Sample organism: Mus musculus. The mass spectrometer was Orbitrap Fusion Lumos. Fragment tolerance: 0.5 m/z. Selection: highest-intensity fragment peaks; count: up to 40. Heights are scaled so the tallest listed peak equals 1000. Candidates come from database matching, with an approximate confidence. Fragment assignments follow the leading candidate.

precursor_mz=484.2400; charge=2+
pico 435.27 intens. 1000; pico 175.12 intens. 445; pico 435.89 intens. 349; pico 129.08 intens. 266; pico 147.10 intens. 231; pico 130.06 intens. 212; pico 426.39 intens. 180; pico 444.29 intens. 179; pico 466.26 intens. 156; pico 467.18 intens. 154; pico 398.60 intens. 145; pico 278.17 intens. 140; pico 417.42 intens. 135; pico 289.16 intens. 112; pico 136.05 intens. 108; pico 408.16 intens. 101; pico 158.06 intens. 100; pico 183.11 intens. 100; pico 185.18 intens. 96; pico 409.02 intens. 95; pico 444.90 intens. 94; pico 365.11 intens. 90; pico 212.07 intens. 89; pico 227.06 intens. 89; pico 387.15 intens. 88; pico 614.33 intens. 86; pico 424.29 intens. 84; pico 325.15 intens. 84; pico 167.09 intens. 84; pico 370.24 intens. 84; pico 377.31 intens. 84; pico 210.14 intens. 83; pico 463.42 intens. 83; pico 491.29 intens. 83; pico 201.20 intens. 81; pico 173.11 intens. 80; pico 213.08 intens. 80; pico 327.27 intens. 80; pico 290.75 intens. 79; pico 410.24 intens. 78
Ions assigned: none
Proposed peptide: none found
Neutral mass: 966.465 Da